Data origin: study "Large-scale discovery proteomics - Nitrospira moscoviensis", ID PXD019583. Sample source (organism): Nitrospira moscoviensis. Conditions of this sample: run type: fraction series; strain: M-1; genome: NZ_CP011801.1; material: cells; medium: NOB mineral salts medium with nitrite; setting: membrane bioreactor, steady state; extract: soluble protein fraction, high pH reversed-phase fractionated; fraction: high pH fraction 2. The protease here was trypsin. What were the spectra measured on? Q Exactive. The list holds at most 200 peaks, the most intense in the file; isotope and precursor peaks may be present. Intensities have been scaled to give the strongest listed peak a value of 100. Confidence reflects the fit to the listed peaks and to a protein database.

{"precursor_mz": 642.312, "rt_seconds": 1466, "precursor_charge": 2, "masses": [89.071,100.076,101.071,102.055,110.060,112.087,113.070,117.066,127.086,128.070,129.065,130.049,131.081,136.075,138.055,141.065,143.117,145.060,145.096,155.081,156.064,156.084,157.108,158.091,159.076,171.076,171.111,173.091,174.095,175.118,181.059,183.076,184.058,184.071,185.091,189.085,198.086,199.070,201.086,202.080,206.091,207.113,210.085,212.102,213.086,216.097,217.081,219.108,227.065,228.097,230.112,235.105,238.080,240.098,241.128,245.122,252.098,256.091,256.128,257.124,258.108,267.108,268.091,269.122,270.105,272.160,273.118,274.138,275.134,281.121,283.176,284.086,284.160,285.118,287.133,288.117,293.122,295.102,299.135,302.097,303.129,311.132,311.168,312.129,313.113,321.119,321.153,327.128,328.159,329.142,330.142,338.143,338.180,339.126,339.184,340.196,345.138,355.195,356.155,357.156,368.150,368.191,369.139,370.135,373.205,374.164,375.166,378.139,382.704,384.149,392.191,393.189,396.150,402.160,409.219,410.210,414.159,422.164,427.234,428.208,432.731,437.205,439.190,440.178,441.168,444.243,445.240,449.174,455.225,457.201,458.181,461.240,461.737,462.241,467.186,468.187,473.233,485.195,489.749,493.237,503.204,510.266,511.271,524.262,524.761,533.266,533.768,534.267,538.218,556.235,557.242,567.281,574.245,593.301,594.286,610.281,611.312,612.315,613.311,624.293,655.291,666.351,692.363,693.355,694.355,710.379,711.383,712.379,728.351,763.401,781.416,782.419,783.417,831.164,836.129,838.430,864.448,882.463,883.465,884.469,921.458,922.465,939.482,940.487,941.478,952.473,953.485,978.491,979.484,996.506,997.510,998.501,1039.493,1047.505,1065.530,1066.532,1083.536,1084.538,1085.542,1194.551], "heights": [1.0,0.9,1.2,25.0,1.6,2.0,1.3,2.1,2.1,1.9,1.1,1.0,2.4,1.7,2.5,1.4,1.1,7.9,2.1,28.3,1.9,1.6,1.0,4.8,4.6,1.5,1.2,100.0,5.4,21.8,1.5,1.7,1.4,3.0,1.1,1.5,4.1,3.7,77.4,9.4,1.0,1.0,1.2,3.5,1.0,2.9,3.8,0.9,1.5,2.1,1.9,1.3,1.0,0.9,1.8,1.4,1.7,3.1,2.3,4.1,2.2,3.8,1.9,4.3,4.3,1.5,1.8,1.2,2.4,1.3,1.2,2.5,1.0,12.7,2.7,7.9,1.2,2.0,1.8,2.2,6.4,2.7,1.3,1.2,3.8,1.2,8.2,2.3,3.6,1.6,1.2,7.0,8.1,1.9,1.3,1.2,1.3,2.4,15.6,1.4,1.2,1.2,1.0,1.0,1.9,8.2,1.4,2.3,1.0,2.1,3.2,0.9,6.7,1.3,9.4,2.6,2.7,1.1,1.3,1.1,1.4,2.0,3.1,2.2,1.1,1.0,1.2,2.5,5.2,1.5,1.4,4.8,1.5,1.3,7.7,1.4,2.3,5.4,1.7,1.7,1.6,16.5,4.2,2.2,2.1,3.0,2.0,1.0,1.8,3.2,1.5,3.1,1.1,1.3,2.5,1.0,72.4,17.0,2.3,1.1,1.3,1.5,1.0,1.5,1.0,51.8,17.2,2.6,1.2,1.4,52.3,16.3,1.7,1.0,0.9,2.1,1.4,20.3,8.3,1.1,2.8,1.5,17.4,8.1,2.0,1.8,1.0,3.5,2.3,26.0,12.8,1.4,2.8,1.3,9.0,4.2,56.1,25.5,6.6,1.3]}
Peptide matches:
1) AESGGTAVTTAYR [0.99]
Modifications: none
Chemical formula: C53H86N16O21
Calculated mass: 1282.6153 Da
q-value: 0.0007
Observed mass: 1282.609 Da
Specificity: one end was not made by the enzyme
Order not fixed by the main ion series: A1-E2
Matched peaks: 173.091 = a2 | 201.086 = b2 | 611.312 = y5 | 1083.536 = y11 | 781.416 = y7 | 710.379 = y6 | 996.506 = y10 | 1084.538 = y11 iso1 | 102.055 = Imm-E | 175.118 = y1 | 882.463 = y8 | 939.482 = y9 | 711.383 = y6 iso1 | 612.315 = y5 iso1 | 510.266 = y4 | 782.419 = y7 iso1 | 997.510 = y10 iso1 | 409.219 = y3 | 202.080 = internal SGG | 1065.530 = y11-H2O | 883.465 = y8 iso1 | 321.153 = y2-NH3 | 374.164 = a5 | 940.487 = y9 iso1 | 338.180 = y2 | 145.060 = internal SG | 288.117 = b3 | 1085.542 = y11 iso2 | 303.129 = internal SGGT | 485.195 = b6-H2O | 174.095 = a2 iso1 | 158.091 = y1-NH3 | 461.240 = y9-H2O 2+ | 159.076 = internal GT | 270.105 = b3-H2O | 511.271 = y4 iso1 | 1066.532 = y11-H2O iso1 | 198.086 = internal GGT-H2O | 217.081 = internal ES | 199.070 = internal ES-H2O | 212.102 = internal GTA-H2O | 978.491 = y10-H2O | 556.235 = b7-H2O | 392.191 = y3-NH3 | 533.266 = y11-H2O 2+ | 184.071 = internal SGG-H2O | 216.097 = internal GGT | 287.133 = internal GGTA | 594.286 = y5-NH3 | 131.081 = internal GT-CO | 256.128 = internal TTA-H2O | 327.128 = b4-H2O | 117.066 = internal SG-CO | 384.149 = b5-H2O | 533.768 = y11-H2O 2+ iso1 | 112.087 = Imm-R-NH3 | 373.205 = internal TAVT | 230.112 = internal GTA | 489.749 = y10-H2O 2+ | 493.237 = y4-NH3 | 136.075 = Imm-Y | 183.076 = b2-H2O | 783.417 = y7 iso2 | 503.204 = b6 | 693.355 = y6-NH3 | 189.085 = internal ES-CO | 272.160 = internal TAV | 557.242 = b7-H2O iso1 | 141.065 = internal GT-H2O | 375.166 = a5 iso1 | 864.448 = y8-H2O | 432.731 = y8-H2O 2+ | 763.401 = y7-H2O | 402.160 = b5 | 235.105 = internal AY | 593.301 = y5-H2O | 345.138 = b4 | 339.184 = y2 iso1 | 274.138 = internal TTA | 171.111 = internal AV | 574.245 = b7 | 143.117 = internal AV-CO | 884.469 = y8 iso2 | 692.363 = y6-H2O | 207.113 = internal AY-CO | 694.355 = y6-NH3 iso1 | 534.267 = y11-H2O 2+ iso2 | 157.108 = y1-H2O